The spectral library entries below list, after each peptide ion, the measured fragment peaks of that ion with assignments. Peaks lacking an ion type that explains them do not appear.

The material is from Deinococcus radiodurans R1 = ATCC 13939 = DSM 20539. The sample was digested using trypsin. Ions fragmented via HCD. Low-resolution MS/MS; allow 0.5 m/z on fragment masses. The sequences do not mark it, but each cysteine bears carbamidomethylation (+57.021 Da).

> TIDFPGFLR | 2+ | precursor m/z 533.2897
(120.16, 5) = F immonium
(175.20, 10) = y1
(187.16, 100) = a2
(215.20, 23) = b2
(302.23, 3) = a3
(330.18, 21) = b3
(459.33, 2) = b4-H2O
(492.41, 7) = y4
(524.26, 8) = prec-H2O 2+
(589.53, 49) = y5
(590.65, 8) = y5 M+1
(736.57, 36) = y6
(737.54, 6) = y6 M+1
(851.64, 76) = y7
(852.64, 18) = y7 M+1
Estimated confidence: firm, 99%

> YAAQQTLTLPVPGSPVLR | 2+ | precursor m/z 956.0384
(175.20, 2) = y1
(207.32, 2) = a2
(235.12, 4) = b2
(306.16, 4) = b3
(434.29, 4) = b4
(484.43, 8) = y4
(485.32, 2) = y4 M+1
(562.34, 5) = b5
(628.46, 3) = y6
(645.50, 2) = b6-H2O
(708.51, 2) = y7-NH3
(725.60, 35) = y7
(726.63, 10) = y7 M+1
(758.40, 7) = b7-H2O
(776.52, 3) = b7
(824.67, 3) = y8
(849.67, 2) = a8
(859.60, 7) = b8-H2O
(921.71, 100) = y9
(922.70, 36) = y9 M+1
(972.58, 7) = b9-H2O
(990.70, 6) = b9
(1034.86, 21) = y10
(1035.84, 5) = y10 M+1
(1135.95, 43) = y11
(1137.00, 14) = y11 M+1
(1186.81, 3) = b11
(1248.96, 7) = y12
(1249.96, 4) = y12 M+1
(1350.06, 11) = y13
(1351.12, 11) = y13 M+1
(1461.15, 3) = y14-NH3
(1478.11, 8) = y14
(1479.17, 2) = y14 M+1
Estimated confidence: firm, 99%

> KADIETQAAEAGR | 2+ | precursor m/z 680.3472
(175.11, 33) = y1
(200.21, 23) = b2
(303.22, 53) = y3
(315.19, 84) = b3
(466.85, 26) = y9 2+
(557.26, 67) = b5
(671.51, 99) = prec-H2O 2+
(685.43, 22) = y7-NH3
(702.43, 54) = y7
(803.60, 100) = y8
(804.46, 23) = y8 M+1
(932.61, 93) = y9
(1045.84, 86) = y10
(1046.69, 18) = y10 M+1
(1160.61, 28) = y11
Estimated confidence: firm, 99%

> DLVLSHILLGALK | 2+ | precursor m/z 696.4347
(147.11, 43) = y1
(201.27, 39) = a2
(229.12, 93) = b2
(328.25, 85) = b3
(331.15, 31) = y3
(441.40, 23) = b4
(727.62, 26) = y7
(864.77, 52) = y8
(951.72, 100) = y9
(1061.54, 28) = b10
(1064.75, 22) = y10
(1163.97, 35) = y11
Estimated confidence: firm, 99%

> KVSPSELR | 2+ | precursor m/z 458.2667
(101.09, 10) = a1
(175.20, 9) = y1
(211.35, 6) = b2-NH3
(288.42, 11) = y2
(315.37, 8) = b3
(417.30, 8) = y3
(449.53, 13) = prec-H2O 2+
(601.48, 24) = y5
(688.57, 100) = y6
(689.56, 7) = y6 M+1
(787.55, 53) = y7
(788.71, 19) = y7 M+1
Estimated confidence: firm, 99%